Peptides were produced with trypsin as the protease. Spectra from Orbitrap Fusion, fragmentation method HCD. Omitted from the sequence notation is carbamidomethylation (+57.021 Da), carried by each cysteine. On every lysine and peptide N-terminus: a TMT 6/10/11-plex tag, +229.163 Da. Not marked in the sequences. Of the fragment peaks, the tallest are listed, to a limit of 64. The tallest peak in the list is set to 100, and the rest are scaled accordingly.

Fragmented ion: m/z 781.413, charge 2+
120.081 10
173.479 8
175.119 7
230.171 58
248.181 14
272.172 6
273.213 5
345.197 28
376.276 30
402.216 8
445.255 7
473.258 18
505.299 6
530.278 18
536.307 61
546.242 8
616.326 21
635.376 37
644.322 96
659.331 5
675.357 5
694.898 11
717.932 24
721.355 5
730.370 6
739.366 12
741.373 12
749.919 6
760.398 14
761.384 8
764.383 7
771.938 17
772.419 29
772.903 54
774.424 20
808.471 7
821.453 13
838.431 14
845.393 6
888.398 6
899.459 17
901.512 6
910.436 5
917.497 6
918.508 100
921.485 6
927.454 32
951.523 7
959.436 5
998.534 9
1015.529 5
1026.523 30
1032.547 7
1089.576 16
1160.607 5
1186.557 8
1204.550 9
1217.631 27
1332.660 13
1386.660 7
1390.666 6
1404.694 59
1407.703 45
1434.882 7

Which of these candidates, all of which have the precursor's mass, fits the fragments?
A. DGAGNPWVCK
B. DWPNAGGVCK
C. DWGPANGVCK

A; DGAGNPWVCK.

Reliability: almost certain, 99%
Ions assigned:
* 376.276 = y1
* 536.307 = y2
* 635.376 = y3
* 821.453 = y4
* 918.508 = y5
* 1032.547 = y6
* 1089.576 = y7
* 1160.607 = y8
* 1217.631 = y9
* 345.197 = b1
* 402.216 = b2
* 473.258 = b3
* 530.278 = b4
* 644.322 = b5
* 741.373 = b6
* 927.454 = b7
* 1026.523 = b8
* 1186.557 = b9
* 1015.529 = y6-NH3
* 910.436 = b7-NH3
* 616.326 = a5
* 899.459 = a7
* 998.534 = a8
* 772.903 = prec-NH3++
* 230.171 = intact tag